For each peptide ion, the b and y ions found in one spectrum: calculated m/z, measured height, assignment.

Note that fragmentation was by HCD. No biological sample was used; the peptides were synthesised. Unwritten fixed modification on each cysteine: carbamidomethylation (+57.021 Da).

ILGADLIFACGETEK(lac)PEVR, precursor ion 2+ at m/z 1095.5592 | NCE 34
175.1190	100	y1
227.1754	18	b2
274.1874	11	y2
284.1969	13	b3
470.2609	44	b5
500.2827	55	y4
583.3450	27	b6
700.3988	31	y5
1116.5531	46	y9

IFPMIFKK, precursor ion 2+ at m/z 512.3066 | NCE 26
147.1128	2	y1
261.1598	27	b2
275.2078	1	y2
382.2304	82	y6++
422.2762	3	y3
455.7646	12	y7++
489.2530	3	b4
535.3602	5	y4
666.4008	4	y5
763.4535	100	y6
910.5219	4	y7

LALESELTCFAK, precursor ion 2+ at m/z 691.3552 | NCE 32
147.1128	11	y1
185.1284	100	b2
218.1499	11	y2
298.2125	24	b3
365.2183	15	y3
427.2551	7	b4
514.2871	2	b5
525.2490	29	y4
599.2946	3	y10++
626.2966	44	y5
643.3297	3	b6
739.3807	32	y6
868.4233	23	y7
955.4553	98	y8
1084.4979	55	y9
1197.5820	29	y10
1268.6191	12	y11

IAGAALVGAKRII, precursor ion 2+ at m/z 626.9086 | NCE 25
132.1019	1	y1
185.1284	11	b2
242.1499	11	b3
245.1860	2	y2
313.1870	19	b4
378.7581	2	y7++
384.2242	42	b5
401.2871	11	y3
435.3002	10	y8++
470.8188	18	y9++
497.3082	31	b6
504.8193	28	b11++
506.3373	9	y10++
529.3820	9	y4
534.8480	68	y11++
561.3613	37	b12++
570.3666	70	y12++
596.3766	20	b7
600.4191	12	y5
653.3981	4	b8
657.4406	100	y6
724.4352	2	b9
756.5090	66	y7
852.5302	2	b10
869.5931	35	y8
940.6302	25	y9
1008.6313	2	b11
1011.6673	2	y10
1068.6888	18	y11
1139.7260	4	y12

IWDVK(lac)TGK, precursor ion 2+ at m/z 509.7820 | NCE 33
147.1128	6	y1
204.1343	7	y2
300.1707	13	b2
305.1819	32	y3
415.1976	4	b3
453.2400	1	y7++
505.2980	29	y4
604.3665	24	y5
719.3934	100	y6
905.4727	59	y7

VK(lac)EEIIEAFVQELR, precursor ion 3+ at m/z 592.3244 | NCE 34
175.1190	21	y1
209.1264	1	y3++
273.1557	1	y4++
288.2030	35	y2
300.1918	28	b2
322.6899	5	y5++
392.7262	7	b6++
396.2242	1	y6++
417.2456	21	y3
429.2344	17	b3
457.2475	7	b7++
492.7661	2	b8++
545.3042	100	y4
558.2770	45	b4
644.3726	88	y5
671.3610	65	b5
784.4451	24	b6
791.4410	69	y6
862.4781	58	y7
913.4877	11	b7
984.5248	9	b8
991.5208	41	y8
1104.6047	2	y9

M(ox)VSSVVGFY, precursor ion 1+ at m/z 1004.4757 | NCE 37
182.0812	4	y1
247.1111	100	b2
329.1496	6	y2
334.1431	50	b3
421.1751	12	b4
520.2436	3	b5

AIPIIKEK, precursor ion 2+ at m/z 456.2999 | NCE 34
147.1128	73	y1
185.1284	34	b2
276.1554	15	y2
282.1812	14	b3
364.2393	100	y6++
395.2653	6	b4
404.2504	30	y3
517.3344	57	y4
630.4185	34	y5
727.4713	77	y6

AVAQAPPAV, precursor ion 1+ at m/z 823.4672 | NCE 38
171.1128	9	b2
189.1234	4	y2
242.1499	6	b3
286.1761	48	y3
370.2085	3	b4
383.2289	100	y4
441.2456	2	b5

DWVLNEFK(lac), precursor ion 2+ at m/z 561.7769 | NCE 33
302.1135	100	b2
401.1819	6	b3
495.2449	17	y3
609.2878	36	y4
722.3719	85	y5
821.4404	87	y6